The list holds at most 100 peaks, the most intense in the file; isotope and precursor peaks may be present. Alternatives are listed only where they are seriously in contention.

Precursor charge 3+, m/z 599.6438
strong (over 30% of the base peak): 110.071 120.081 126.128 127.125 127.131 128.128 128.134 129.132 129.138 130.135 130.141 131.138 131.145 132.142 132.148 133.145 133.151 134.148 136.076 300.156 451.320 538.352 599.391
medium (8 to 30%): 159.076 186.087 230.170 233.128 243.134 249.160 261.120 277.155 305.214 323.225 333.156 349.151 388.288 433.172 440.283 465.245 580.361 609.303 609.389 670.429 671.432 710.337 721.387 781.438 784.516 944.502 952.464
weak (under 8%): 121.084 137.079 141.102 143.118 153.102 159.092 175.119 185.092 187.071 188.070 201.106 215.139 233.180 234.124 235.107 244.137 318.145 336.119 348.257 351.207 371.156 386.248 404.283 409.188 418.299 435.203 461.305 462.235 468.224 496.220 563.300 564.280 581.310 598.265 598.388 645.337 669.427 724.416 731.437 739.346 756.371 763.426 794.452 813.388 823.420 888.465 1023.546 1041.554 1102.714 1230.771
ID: IYANFFPYGDASK(tmtpro), 0.99
Modifications: a TMTpro tag on K13
Mass error: -0.6 ppm
Cleavages seen: 10 of 12
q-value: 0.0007
Fragment annotation: imm. F (120.081) | imm. F M+1 (121.084) | reporter ion (126.128) | reporter ion (127.125) | reporter ion (127.131) | reporter ion (128.128) | reporter ion (128.134) | reporter ion (129.132) | reporter ion (129.138) | reporter ion (130.135) | reporter ion (130.141) | reporter ion (131.138) | reporter ion (131.145) | reporter ion (132.142) | reporter ion (132.148) | reporter ion (133.145) | reporter ion (133.151) | reporter ion (134.148) | imm. Y (136.076) | imm. Y M+1 (137.079) | int AS (159.076) | int AN (186.087) | int DA (187.071) | int YA (235.107) | a_2 (249.160) | b_2 (277.155) | tag ion (305.214) | int PYG (318.145) | int ANF (333.156) | int YGD (336.119) | int YAN (349.151) | int NFF (409.188) | int PYGD (433.172) | y_1 (451.320) | b_4 (462.235) | int YANF (496.220) | y_2 (538.352) | a_5 (581.310) | b_5 (609.303) | y_3 (609.389) | y_4 (724.416) | b_6-NH3 (739.346) | b_6 (756.371) | y_5-H2O (763.426) | y_5 (781.438) | y_6 (944.502) | y_7-H2O (1023.546) | y_7 (1041.554)

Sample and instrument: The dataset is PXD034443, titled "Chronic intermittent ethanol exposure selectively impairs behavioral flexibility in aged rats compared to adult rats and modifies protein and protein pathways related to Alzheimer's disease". Derived from Rattus norvegicus. Sample conditions: material: hippocampus; time: young adult (8 weeks old at start); tmt mix: ethanol gavage and water gavage rats; fraction: 8. Proteins were digested with trypsin. Acquisition instrument: Q Exactive HF.